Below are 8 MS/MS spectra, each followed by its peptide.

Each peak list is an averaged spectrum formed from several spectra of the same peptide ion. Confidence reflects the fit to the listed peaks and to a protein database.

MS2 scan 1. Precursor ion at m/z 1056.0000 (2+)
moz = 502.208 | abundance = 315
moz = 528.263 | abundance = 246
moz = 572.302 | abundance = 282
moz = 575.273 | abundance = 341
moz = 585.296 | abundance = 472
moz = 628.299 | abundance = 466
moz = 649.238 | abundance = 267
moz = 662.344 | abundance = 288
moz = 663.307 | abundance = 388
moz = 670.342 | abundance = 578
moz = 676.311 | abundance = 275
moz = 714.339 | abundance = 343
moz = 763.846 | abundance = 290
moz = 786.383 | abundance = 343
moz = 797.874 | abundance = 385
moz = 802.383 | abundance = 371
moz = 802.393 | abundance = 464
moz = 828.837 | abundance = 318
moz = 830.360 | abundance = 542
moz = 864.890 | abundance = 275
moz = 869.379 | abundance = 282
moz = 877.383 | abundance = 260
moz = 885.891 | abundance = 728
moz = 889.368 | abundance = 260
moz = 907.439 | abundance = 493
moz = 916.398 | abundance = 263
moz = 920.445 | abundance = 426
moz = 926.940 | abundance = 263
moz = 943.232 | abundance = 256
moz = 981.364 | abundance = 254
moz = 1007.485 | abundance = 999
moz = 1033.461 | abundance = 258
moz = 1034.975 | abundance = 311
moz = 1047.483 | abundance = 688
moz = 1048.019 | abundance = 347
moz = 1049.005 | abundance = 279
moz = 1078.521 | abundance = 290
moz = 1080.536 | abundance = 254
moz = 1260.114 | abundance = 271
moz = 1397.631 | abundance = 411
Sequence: LLDWGEDGFASETETATLR
Estimated probability: 0.90
Cleavages seen: 6 of 18 | Order not fixed by the main ion series: L1-W4, D7-F9, E12-R19
Matched peaks: 920.445 -> y8, 1007.485 -> y9, 1078.521 -> y10, 1397.631 -> y13, 763.846 -> y14 2+, 528.263 -> b4, 585.296 -> b5, 714.339 -> b6, 1033.461 -> b9, 1047.483 -> precursor-NH3 2+

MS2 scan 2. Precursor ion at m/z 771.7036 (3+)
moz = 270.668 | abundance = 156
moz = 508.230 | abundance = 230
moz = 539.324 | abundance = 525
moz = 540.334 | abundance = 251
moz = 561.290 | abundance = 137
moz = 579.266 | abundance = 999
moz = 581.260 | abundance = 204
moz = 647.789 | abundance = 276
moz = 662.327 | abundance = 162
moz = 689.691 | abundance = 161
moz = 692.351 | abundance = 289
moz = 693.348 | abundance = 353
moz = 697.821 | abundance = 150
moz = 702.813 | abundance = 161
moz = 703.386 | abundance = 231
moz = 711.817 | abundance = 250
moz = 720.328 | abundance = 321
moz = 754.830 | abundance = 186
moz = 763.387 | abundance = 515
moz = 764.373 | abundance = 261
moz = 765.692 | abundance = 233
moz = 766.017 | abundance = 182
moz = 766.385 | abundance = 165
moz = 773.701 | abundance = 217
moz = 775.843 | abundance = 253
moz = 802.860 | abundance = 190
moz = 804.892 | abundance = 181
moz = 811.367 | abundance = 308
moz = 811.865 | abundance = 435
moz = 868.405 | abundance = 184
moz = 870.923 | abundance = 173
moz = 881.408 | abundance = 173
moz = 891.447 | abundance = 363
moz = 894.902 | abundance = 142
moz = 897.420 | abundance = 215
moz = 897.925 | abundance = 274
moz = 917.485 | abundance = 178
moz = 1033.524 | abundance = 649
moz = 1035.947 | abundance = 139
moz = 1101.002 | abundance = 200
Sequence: LLGITHAENDDDQQAIAAMMR
Estimated probability: 0.90
Cleavages seen: 6 of 20 | Order not fixed by the main ion series: L1-D12, A18-R21
Matched peaks: 508.230 -> y4, 579.266 -> y5, 692.351 -> y6, 763.387 -> y7, 891.447 -> y8, 647.789 -> b12 2+, 711.817 -> b13 2+, 775.843 -> b14 2+, 811.367 -> b15 2+, 702.813 -> b13-H2O 2+, 802.860 -> b15-NH3 2+, 894.902 -> b17-NH3 2+, 765.692 -> precursor-H2O 3+, 766.017 -> precursor-NH3 3+, 811.865 -> b15 2+ isotope

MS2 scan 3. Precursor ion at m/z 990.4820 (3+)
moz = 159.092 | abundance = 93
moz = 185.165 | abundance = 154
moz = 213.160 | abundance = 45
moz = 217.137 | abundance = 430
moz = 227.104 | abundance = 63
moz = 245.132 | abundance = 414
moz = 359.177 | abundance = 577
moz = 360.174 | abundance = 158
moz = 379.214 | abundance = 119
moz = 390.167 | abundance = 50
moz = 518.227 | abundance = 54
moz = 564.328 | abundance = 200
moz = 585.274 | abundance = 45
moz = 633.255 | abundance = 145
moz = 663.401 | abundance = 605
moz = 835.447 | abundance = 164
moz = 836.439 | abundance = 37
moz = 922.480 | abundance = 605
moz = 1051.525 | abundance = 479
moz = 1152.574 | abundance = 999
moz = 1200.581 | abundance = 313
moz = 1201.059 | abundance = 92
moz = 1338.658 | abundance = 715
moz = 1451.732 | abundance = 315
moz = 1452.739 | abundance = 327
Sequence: LVPFNPEYQDESVLWTESGDVGKGFR
Estimated probability: 0.90
Cleavages seen: 10 of 25 | Order not fixed by the main ion series: L1-V2, P3-V13, G19-D20, G22-K23, G24-R26
Matched peaks: 379.214 -> y3, 564.328 -> y5, 663.401 -> y6, 835.447 -> y8, 922.480 -> y9, 1051.525 -> y10, 1152.574 -> y11, 1338.658 -> y12, 1451.732 -> y13, 213.160 -> b2, 185.165 -> a2, 217.137 -> internal PF-CO, 227.104 -> internal PE, 245.132 -> internal PF, 359.177 -> internal PFN, 390.167 -> internal PEY, 518.227 -> internal PEYQ, 585.274 -> internal PFNPE, 633.255 -> internal PEYQD, 159.092 -> imm(W), 360.174 -> internal PFN isotope, 836.439 -> y8 isotope, 1452.739 -> y13 isotope

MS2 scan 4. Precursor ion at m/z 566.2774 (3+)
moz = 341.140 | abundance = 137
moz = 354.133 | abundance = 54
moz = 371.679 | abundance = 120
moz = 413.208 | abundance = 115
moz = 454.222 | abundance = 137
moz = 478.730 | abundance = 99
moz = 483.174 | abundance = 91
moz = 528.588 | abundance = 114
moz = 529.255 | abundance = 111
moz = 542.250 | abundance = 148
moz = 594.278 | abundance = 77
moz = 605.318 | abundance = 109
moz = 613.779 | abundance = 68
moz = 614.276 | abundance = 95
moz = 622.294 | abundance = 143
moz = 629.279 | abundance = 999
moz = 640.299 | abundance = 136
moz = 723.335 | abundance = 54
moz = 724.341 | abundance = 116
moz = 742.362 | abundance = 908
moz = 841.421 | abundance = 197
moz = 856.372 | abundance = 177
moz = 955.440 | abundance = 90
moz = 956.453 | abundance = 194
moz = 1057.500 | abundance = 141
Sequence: NPELWTDVLSEHEK
Estimated probability: 0.98
Cleavages seen: 9 of 13 | Order not fixed by the main ion series: N1-E3, H12-K14
Matched peaks: 413.208 -> y3, 542.250 -> y4, 629.279 -> y5, 742.362 -> y6, 841.421 -> y7, 956.453 -> y8, 478.730 -> y8 2+, 1057.500 -> y9, 529.255 -> y9 2+, 622.294 -> y10 2+, 341.140 -> b3, 454.222 -> b4, 640.299 -> b5, 856.372 -> b7, 955.440 -> b8, 613.779 -> y10-NH3 2+, 723.335 -> b6-H2O, 354.133 -> internal SEH, 483.174 -> internal SEHE, 614.276 -> y10-NH3 2+ isotope

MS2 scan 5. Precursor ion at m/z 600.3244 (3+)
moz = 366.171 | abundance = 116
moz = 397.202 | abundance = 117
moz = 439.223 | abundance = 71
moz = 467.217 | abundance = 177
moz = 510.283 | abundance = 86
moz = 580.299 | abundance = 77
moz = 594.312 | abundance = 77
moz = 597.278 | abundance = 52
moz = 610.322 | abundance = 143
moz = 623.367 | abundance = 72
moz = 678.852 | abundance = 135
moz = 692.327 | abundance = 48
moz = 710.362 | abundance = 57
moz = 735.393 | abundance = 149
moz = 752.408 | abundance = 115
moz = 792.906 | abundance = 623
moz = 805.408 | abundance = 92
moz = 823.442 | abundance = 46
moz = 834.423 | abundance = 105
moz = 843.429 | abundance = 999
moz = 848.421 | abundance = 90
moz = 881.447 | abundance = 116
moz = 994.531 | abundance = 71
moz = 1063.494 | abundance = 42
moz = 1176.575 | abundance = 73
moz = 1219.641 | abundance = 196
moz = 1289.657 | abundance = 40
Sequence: LTDLHPQIEELLYSK
Estimated probability: 0.99
Cleavages seen: 11 of 14 | Order not fixed by the main ion series: P6-Q7, Y13-K15
Matched peaks: 397.202 -> y3, 510.283 -> y4, 623.367 -> y5, 752.408 -> y6, 881.447 -> y7, 994.531 -> y8, 1219.641 -> y10, 610.322 -> y10 2+, 678.852 -> y11 2+, 735.393 -> y12 2+, 792.906 -> y13 2+, 843.429 -> y14 2+, 580.299 -> b5, 805.408 -> b7, 1176.575 -> b10, 1289.657 -> b11, 834.423 -> y14-H2O 2+, 594.312 -> precursor-H2O 3+, 366.171 -> internal DLH, 467.217 -> internal TDLH, 597.278 -> internal PQIEE, 710.362 -> internal PQIEEL

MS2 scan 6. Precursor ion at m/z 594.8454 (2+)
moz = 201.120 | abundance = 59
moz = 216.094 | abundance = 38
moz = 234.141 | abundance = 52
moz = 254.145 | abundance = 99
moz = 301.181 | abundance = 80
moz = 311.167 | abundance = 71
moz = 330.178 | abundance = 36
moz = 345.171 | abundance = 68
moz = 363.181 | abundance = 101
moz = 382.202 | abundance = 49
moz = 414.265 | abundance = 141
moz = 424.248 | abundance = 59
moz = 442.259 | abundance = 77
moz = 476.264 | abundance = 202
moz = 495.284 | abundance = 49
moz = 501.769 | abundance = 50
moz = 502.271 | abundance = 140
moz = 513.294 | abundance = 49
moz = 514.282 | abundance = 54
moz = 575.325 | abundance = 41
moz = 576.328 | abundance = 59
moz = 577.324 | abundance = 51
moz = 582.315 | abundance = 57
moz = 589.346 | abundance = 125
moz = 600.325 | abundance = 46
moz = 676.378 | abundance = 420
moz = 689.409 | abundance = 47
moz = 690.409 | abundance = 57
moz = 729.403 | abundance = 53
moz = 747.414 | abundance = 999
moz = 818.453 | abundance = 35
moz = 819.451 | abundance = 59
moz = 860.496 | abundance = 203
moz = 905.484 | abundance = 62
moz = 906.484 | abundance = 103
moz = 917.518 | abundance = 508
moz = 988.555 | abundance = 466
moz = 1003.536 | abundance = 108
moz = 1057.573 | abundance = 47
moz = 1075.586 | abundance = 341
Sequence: LSAGIASILESK
Estimated probability: 0.99
Cleavages seen: 10 of 11 | Order not fixed by the main ion series: S11-K12
Matched peaks: 234.141 -> y2, 363.181 -> y3, 476.264 -> y4, 589.346 -> y5, 676.378 -> y6, 747.414 -> y7, 860.496 -> y8, 917.518 -> y9, 988.555 -> y10, 1075.586 -> y11, 201.120 -> b2, 442.259 -> b5, 513.294 -> b6, 600.325 -> b7, 345.171 -> y3-H2O, 330.178 -> y6-NH3 2+, 729.403 -> y7-H2O, 1057.573 -> y11-H2O, 254.145 -> b3-H2O, 311.167 -> b4-H2O, 424.248 -> b5-H2O, 495.284 -> b6-H2O, 582.315 -> b7-H2O, 414.265 -> a5, 216.094 -> internal SAG

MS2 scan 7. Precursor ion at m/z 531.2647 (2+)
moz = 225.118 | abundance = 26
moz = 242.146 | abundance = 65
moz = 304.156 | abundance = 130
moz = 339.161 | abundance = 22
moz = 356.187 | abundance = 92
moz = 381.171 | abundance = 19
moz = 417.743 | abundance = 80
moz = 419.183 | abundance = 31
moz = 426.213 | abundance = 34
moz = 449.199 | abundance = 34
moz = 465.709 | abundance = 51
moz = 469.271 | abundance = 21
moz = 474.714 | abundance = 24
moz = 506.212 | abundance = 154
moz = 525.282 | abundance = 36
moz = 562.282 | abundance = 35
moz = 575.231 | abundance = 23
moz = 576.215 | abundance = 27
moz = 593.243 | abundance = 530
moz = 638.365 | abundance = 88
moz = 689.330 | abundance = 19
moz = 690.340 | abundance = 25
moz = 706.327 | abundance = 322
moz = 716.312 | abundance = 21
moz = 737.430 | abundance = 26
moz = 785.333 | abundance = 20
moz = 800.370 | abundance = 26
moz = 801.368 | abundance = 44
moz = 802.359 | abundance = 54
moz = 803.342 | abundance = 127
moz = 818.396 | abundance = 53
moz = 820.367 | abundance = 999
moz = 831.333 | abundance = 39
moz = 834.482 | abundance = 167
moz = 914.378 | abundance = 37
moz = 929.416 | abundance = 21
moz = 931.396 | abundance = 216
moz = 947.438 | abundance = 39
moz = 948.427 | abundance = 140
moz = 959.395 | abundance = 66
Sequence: LQNLSSDER
Estimated probability: 0.99
Cleavages seen: 7 of 8 | Order not fixed by the main ion series: E8-R9
Matched peaks: 304.156 -> y2, 419.183 -> y3, 506.212 -> y4, 593.243 -> y5, 706.327 -> y6, 820.367 -> y7, 948.427 -> y8, 474.714 -> y8 2+, 242.146 -> b2, 356.187 -> b3, 469.271 -> b4, 575.231 -> y5-H2O, 576.215 -> y5-NH3, 802.359 -> y7-H2O, 803.342 -> y7-NH3, 931.396 -> y8-NH3, 465.709 -> y8-H2O 2+, 225.118 -> b2-NH3, 339.161 -> b3-NH3

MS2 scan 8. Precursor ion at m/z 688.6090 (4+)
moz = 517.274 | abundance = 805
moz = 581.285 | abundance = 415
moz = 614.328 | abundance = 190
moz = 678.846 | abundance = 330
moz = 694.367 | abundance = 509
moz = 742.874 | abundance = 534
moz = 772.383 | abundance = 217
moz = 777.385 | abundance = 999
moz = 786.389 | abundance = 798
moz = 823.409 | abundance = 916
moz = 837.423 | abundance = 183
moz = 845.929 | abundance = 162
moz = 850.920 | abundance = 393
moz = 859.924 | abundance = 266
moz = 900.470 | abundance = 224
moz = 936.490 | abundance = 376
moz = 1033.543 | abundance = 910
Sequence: LNVLHWHIVDEQSFPLEISSYPK
Estimated probability: 0.90
Cleavages seen: 10 of 22 | Order not fixed by the main ion series: L1-H7, I8-D10, S19-K23
Matched peaks: 581.285 -> y5, 694.367 -> y6, 823.409 -> y7, 936.490 -> y8, 1033.543 -> y9, 517.274 -> y9 2+, 900.470 -> b7, 614.328 -> b10 2+, 678.846 -> b11 2+, 742.874 -> b12 2+, 786.389 -> b13 2+, 859.924 -> b14 2+, 777.385 -> b13-H2O 2+, 850.920 -> b14-H2O 2+

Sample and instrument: The origin of the sample is Zea mays. Fragmented using CID.